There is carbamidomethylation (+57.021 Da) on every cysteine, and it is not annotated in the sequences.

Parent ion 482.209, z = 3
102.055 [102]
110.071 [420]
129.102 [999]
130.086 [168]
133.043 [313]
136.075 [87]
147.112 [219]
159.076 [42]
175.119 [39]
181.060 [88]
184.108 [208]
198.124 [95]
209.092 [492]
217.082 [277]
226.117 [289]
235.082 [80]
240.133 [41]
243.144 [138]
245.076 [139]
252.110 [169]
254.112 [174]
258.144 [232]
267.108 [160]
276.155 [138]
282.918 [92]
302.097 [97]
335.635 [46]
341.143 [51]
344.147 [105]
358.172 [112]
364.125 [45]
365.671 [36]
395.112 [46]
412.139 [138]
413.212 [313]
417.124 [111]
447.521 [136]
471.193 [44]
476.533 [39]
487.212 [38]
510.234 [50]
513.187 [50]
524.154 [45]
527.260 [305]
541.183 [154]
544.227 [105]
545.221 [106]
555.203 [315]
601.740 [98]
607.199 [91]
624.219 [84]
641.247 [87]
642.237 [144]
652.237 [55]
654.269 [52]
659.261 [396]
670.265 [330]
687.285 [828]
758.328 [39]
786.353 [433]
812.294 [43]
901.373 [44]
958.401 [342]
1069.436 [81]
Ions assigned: y1+ at 147.11 | y2+ at 276.16 | y3+ at 413.21 | y4+ at 527.26 | y5+ at 687.29 | y5++ at 344.15 | y6+ at 786.35 | y7+ at 901.37 | y8+ at 958.40 | y10++ at 601.74 | b2+ at 243.14 | b3+ at 358.17 | b4+ at 487.21 | b5+ at 544.23 | b6+ at 659.26 | b7+ at 758.33 | y1-H2O+ at 129.10 | y1-NH3+ at 130.09 | y2-H2O+ at 258.14 | y4-NH3+ at 510.23 | y5-NH3+ at 670.27 | y5-NH3++ at 335.64 | y8-NH3++ at 471.19 | y9-H2O+ at 1069.44 | b2-NH3+ at 226.12 | b3-NH3+ at 341.14 | b6-H2O+ at 641.25 | b6-NH3+ at 642.24 | precursor-NH3+++ at 476.53 | DE-CO internal at 217.08 | DE internal at 245.08 | NH internal at 252.11 | HE internal at 267.11 | DEG internal at 302.10 | CNH internal at 412.14 | DEGD internal at 417.12 | CNHE internal at 541.18 | imm(E) at 102.06 | imm(H) at 110.07 | imm(C(cam)) at 133.04
Call: NKDEGDVCNHEK (99%)
Elemental formula: C56H89N19O24S
Calculated mass: 1443.6049 Da
Share of listed intensity explained: 77%
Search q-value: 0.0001
Protein: Calcium uptake protein 1, mitochondrial (MICU1, Q9BPX6)
Location: 76-87
Taxon: Homo sapiens
Order not shown by the fragments: N1-K2

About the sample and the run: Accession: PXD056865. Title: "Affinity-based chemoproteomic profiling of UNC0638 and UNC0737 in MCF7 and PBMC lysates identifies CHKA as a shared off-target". The sample originates from Homo sapiens. Experimental condition: strain: peripheral blood mononuclear cells; material: whole cell lysate; extract: affinity pull-down on immobilised UNC0965 (biotinylated UNC0638). The proteins had been digested by trypsin. The instrument was Q Exactive. Fragment m/z values are singly charged equivalents where a charge could be assigned, and as recorded otherwise.